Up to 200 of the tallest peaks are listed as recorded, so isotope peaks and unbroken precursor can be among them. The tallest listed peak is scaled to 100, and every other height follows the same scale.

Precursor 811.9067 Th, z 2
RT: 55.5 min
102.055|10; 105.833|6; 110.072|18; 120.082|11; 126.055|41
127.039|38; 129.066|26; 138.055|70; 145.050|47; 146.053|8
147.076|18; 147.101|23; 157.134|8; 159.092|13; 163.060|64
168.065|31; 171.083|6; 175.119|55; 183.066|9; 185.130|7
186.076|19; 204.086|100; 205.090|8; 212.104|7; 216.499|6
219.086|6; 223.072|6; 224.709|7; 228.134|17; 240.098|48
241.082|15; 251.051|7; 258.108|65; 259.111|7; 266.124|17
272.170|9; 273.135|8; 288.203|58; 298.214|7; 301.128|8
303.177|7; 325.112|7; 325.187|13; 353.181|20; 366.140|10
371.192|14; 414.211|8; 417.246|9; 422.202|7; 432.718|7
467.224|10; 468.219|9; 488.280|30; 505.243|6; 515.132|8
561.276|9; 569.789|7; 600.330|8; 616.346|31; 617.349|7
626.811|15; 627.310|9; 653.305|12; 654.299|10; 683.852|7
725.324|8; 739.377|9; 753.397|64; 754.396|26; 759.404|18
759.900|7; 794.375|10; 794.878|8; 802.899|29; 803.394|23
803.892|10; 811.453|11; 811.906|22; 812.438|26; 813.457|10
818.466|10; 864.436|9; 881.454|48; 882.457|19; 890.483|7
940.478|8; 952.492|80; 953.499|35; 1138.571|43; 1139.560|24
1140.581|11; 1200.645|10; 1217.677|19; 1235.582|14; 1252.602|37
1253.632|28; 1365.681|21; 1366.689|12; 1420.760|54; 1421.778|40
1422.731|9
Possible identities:
1. EQLNWAQHQAELR | firm
Elemental formula: C70H107N23O22 | Calculated mass: 1621.7961 Da | Backbone bonds with an ion: 11 of 12 | Protein's organism: Chlamydomonas reinhardtii | Measured neutral mass: 1621.799 Da | Residues the ladder does not order: E1-Q2
Matched peaks: 102.055 is a1+; 110.072 is Imm-H; 159.092 is Imm-W; 175.119 is y1+; 228.134 is int(LN); 240.098 is b2-H2O+; 241.082 is b2-NH3+; 258.108 is b2+; 259.111 is b2+ isotope; 266.124 is int(QH); 273.135 is int(NW-CO); 288.203 is y2+; 301.128 is int(NW); 353.181 is b3-H2O+; 371.192 is b3+; 414.211 is int(LNW); 417.246 is y3+; 432.718 is y7-NH3++; 467.224 is b4-H2O+; 488.280 is y4+; 561.276 is y9-NH3++; 569.789 is y9++; 616.346 is y5+; 617.349 is y5+ isotope; 626.811 is y10++; 627.310 is y10++ isotope; 653.305 is b5-H2O+; 725.324 is b6-NH3+; 753.397 is y6+; 754.396 is y6+ isotope; 802.899 is precursor-H2O++; 803.394 is precursor-H2O++ isotope; 803.892 is precursor-H2O++ 2nd isotope; 811.906 is precursor++; 864.436 is y7-NH3+; 881.454 is y7+; 882.457 is y7+ isotope; 952.492 is y8+; 953.499 is y8+ isotope; 1138.571 is y9+; 1235.582 is y10-NH3+; 1252.602 is y10+; 1365.681 is y11+; 1366.689 is y11+ isotope

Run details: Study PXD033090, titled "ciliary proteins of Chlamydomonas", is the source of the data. The sample was obtained from Chlamydomonas reinhardtii. The sample: strain: 21gr (CC-1690, mt+); genotype: wild type; material: cilia. Proteolysis: trypsin. Run on Q Exactive HF, fragmented with HCD.